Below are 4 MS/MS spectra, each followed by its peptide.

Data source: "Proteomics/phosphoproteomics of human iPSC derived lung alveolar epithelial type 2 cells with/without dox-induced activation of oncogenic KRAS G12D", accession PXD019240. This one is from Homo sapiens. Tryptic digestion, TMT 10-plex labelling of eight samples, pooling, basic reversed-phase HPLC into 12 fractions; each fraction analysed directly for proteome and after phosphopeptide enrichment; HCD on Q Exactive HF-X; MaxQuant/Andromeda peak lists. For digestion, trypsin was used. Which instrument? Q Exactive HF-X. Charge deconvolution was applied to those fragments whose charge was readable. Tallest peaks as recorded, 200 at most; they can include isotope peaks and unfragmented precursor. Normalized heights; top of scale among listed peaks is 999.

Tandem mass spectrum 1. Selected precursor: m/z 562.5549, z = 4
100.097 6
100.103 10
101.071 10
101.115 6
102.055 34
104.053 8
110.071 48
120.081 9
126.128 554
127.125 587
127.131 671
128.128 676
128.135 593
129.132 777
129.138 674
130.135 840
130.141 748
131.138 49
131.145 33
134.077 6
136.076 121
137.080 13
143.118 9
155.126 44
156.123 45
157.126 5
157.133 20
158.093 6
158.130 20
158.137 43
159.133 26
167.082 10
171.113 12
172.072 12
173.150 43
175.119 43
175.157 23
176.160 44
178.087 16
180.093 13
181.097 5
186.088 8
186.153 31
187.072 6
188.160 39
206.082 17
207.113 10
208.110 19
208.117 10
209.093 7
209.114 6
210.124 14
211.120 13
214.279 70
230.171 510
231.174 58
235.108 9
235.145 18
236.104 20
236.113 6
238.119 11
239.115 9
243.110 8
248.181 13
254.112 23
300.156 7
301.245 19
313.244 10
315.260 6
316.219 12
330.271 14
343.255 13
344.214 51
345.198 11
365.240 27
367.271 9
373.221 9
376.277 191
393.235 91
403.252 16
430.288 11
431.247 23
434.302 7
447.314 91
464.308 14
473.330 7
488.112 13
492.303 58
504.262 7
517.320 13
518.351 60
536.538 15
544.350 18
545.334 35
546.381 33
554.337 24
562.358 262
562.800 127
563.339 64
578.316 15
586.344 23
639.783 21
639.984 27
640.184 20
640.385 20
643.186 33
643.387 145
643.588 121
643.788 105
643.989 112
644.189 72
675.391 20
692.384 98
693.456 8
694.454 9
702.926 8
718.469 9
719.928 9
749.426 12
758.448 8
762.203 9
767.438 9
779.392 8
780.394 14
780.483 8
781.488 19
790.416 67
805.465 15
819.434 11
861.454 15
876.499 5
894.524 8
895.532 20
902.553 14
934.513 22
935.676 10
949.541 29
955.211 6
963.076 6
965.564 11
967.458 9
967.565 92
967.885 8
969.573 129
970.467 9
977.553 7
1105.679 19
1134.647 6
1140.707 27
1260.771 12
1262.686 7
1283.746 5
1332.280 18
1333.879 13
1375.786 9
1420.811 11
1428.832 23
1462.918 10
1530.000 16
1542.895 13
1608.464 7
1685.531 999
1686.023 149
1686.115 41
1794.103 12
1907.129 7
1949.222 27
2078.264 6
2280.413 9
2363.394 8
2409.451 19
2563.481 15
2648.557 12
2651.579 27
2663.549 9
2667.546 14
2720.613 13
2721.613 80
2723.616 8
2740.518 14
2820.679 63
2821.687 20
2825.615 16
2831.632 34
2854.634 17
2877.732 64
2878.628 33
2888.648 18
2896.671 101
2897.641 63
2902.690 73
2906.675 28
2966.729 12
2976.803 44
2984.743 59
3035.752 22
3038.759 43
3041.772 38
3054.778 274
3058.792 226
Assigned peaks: tag reporter 130.135, tag reporter 129.132, tag reporter 130.141, tag reporter 128.128, tag reporter 129.138, tag reporter 127.131, tag reporter 128.135, tag reporter 127.125, tag reporter 126.128, intact tag 230.171, y1 376.277, y2 447.314, b6 790.416, y3 518.351, intact tag isotope 231.174, tag reporter 131.138, tag reporter 131.145, b4-H2O 586.344, b5 675.391, y6++ 403.252, b7 861.454, y7 902.553, b1 343.255, b3 517.320, y4++ 316.219, b2 430.288, imm. Q 101.071, y5 718.469, a1 315.260
Candidates: {"(tmt)-LSSSADANGNAQPSSLAAK(tmt)": "90%"}
Bond coverage: 13 of 18 | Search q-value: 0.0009

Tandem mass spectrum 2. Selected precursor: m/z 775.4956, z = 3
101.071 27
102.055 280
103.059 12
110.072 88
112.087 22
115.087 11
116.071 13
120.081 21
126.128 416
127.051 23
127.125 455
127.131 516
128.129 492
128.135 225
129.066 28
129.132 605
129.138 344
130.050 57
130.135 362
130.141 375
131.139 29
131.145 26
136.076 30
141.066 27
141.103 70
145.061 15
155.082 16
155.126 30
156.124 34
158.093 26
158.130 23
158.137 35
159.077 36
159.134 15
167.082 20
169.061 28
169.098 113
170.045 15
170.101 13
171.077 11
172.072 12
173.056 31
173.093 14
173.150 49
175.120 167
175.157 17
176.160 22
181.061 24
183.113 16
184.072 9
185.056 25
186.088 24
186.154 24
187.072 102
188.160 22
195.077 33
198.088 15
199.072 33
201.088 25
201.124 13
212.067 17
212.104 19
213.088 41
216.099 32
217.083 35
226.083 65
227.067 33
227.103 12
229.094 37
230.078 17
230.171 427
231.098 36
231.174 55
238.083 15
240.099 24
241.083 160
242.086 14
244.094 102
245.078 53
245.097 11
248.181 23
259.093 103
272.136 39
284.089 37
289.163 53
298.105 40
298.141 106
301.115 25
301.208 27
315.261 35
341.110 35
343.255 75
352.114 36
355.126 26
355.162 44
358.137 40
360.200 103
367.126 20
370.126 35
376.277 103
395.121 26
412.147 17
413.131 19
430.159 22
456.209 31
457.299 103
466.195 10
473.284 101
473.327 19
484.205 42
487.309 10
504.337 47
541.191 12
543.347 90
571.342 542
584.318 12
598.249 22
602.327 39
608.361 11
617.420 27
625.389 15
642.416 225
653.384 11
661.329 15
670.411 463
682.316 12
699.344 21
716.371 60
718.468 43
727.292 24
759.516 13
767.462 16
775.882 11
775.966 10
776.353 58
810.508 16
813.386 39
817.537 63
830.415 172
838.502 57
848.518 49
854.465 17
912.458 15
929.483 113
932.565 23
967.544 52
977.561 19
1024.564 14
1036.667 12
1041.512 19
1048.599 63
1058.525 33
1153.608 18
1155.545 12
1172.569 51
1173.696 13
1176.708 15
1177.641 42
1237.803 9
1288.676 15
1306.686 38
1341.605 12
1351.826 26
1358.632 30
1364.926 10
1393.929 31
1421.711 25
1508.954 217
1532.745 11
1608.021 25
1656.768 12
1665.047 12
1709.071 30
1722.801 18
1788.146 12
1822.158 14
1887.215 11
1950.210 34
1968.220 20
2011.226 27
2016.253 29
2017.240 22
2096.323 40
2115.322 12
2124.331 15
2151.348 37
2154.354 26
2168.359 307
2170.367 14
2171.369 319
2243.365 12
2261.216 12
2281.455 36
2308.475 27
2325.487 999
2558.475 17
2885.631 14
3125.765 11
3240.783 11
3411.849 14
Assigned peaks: tag reporter 129.132, tag reporter 127.131, tag reporter 128.129, tag reporter 127.125, intact tag 230.171, tag reporter 126.128, tag reporter 130.141, tag reporter 130.135, tag reporter 129.138, tag reporter 128.135, y1 376.277, y5 817.537, intact tag isotope 231.174, y2 504.337, y4 718.468, imm. Y 136.076, tag reporter 131.139, y3 617.420, imm. Q 101.071, b1 301.208, tag reporter 131.145, y6 932.565, b3 759.516, y2-NH3 487.309
Candidates: {"(tmt)-ATK(tmt)YLK(tmt)DVTLQK(tmt)": "90%"}
Bond coverage: 8 of 11 | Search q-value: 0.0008

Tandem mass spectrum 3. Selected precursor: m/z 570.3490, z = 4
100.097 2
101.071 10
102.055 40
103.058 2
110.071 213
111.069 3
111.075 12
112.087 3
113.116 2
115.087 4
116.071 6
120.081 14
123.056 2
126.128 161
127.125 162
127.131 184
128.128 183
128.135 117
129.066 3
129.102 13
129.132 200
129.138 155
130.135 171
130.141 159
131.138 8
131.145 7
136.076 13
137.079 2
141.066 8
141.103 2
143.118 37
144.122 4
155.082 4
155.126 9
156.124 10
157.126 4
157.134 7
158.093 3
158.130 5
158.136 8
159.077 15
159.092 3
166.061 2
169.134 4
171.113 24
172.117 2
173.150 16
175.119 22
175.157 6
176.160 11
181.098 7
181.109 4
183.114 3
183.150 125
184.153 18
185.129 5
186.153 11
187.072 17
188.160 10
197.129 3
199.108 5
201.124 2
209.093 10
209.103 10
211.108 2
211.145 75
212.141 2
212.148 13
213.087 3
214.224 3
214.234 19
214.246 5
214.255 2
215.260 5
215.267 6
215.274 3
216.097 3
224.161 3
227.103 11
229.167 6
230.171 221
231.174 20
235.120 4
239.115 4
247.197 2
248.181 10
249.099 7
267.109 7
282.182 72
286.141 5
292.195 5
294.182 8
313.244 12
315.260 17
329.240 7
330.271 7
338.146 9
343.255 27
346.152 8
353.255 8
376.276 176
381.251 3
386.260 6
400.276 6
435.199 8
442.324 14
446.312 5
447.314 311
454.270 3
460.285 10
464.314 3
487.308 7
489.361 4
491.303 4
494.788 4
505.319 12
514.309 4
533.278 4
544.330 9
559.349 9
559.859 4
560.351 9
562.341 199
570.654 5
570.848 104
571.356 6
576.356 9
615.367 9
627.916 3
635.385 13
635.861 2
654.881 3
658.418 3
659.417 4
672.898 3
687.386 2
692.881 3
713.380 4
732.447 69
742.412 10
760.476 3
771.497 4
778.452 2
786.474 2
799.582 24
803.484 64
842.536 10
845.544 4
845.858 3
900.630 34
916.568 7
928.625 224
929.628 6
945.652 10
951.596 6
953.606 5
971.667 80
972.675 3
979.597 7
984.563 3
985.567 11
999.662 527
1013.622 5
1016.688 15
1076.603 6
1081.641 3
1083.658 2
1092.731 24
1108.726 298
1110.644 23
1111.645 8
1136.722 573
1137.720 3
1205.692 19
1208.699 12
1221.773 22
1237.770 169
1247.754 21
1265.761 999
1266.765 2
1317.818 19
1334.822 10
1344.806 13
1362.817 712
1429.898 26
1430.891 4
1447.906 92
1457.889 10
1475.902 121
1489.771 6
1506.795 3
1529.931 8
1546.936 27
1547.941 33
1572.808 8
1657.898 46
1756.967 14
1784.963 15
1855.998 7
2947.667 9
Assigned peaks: b7 1265.761, b8 1362.817, b6 1136.722, b5 999.662, y2 447.314, a6 1108.726, b4 928.625, intact tag 230.171, imm. H 110.071, tag reporter 129.132, y3 562.341, tag reporter 127.131, tag reporter 128.128, y1 376.276, tag reporter 130.135, a7 1237.770, tag reporter 127.125, tag reporter 126.128, tag reporter 130.141, tag reporter 129.138, internal PL-CO 183.150, b9 1475.902, tag reporter 128.135, a9 1447.906, a5 971.667, internal PL 211.145, internal PLA 282.182, y5 732.447, y6 803.484, imm. E 102.055, internal AV-CO 143.118, a4 900.630, b10 isotope 1547.941, b1 343.255, b10 1546.936, b3 799.582, internal AV 171.113, b7-H2O 1247.754, intact tag isotope 231.174, internal PL-CO isotope 184.153, a1 315.260, internal AD 187.072, internal AD-CO 159.077, b2 442.324, b8-H2O 1344.806, internal PL isotope 212.148, imm. H isotope 111.075, internal EP 227.103, a8 1334.822, internal EP-H2O 209.093, internal AH 209.103, b9-H2O 1457.889, y3-H2O 544.330, internal EAH 338.146, b6-NH3++ 560.351, y4-H2O 615.367, tag reporter 131.138, internal AHEP 435.199, internal HE 267.109, y7 916.568, tag reporter 131.145, internal K(tmt)E 487.308, internal HE-H2O 249.099, internal LA-CO 157.134, b4 isotope 929.628, internal LA 185.129, y8 1013.622, internal VAD 286.141, internal EP-CO 199.108, internal AV-CO isotope 144.122, b6-H2O++ 559.859, internal HE-CO 239.115, internal AH-CO 181.109, y2++ 224.161, a5 isotope 972.675, internal PLAV 381.251, b6 isotope 1137.720, imm. E isotope 103.058, internal AV isotope 172.117, b7 isotope 1266.765
Candidates: {"(tmt)-IVK(tmt)EAHEPLAVADAK(tmt)": "99%"}
Bond coverage: 13 of 14 | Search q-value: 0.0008

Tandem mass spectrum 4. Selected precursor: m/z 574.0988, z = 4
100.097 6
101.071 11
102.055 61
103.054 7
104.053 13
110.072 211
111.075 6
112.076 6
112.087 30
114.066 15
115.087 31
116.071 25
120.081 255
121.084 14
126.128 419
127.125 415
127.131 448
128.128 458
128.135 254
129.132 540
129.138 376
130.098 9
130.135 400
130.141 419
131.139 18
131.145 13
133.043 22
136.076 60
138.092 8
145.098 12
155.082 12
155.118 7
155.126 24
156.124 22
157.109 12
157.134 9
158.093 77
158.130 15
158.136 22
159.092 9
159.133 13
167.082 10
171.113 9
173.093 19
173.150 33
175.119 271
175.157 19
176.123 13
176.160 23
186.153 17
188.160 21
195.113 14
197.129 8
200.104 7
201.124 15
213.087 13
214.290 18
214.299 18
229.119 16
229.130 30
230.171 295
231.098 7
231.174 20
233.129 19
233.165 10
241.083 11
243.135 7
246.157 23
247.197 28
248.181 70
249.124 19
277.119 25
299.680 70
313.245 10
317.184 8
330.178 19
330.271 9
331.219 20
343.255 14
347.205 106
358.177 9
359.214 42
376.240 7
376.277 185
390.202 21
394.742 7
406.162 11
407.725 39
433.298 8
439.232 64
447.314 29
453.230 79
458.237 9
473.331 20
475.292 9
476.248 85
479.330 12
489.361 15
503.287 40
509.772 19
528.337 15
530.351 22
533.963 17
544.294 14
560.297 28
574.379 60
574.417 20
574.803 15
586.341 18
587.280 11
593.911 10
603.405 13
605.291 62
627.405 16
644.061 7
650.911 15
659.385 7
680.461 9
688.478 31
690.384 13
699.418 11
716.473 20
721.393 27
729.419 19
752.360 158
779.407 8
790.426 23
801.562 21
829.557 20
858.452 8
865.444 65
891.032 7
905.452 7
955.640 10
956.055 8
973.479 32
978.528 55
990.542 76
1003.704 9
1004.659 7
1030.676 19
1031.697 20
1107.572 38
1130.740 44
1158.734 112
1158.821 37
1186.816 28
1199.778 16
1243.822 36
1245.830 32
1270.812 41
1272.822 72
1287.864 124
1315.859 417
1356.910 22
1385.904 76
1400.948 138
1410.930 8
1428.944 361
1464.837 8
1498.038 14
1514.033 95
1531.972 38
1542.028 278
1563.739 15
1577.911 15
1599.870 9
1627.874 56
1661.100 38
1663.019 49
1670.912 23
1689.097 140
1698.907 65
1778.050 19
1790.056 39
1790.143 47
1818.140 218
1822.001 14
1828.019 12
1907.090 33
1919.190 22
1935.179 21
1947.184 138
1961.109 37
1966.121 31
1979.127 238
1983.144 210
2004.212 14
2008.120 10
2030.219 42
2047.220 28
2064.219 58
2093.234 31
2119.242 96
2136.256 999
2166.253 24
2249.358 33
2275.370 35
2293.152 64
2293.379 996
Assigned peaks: p 2293.379, tag reporter 129.132, tag reporter 128.128, tag reporter 127.131, tag reporter 126.128, tag reporter 130.141, b5 1315.859, tag reporter 127.125, tag reporter 130.135, tag reporter 129.138, b6 1428.944, intact tag 230.171, b7 1542.028, y1 175.119, imm. F 120.081, tag reporter 128.135, b9 1818.140, y6 752.360, b8 1689.097, a6 1400.948, b10 1947.184, a5 1287.864, y3 347.205, a7 1514.033, y4 476.248, y1-NH3 158.093, y7 865.444, y5 605.291, imm. E 102.055, y8 978.528, a9 1790.143, b1 359.214, b11-H2O 2030.219, internal ELIF 503.287, y9 1107.572, a8 1661.100, a4 1158.821, a2 688.478, imm. R-NH3 112.087, y2-NH3 229.130, b4 1186.816, y2 246.157, a10 1919.190, internal IFE 390.202, y12 1935.179, a3 801.562, b2 716.473, intact tag isotope 231.174, b3 829.557, a1 331.219, y3-NH3 330.178, tag reporter 131.139, y11 1577.911, imm. F isotope 121.084, y1 isotope 176.123, tag reporter 131.145, y1-H2O 157.109, internal FEE 406.162, y5-H2O 587.280, b4++ 593.911, y4-H2O 458.237, b6-H2O 1410.930, y10 1464.837
Candidates: {"(tmt)-EK(tmt)LK(tmt)ELIFEETAR": "99%"}
Bond coverage: 12 of 12 | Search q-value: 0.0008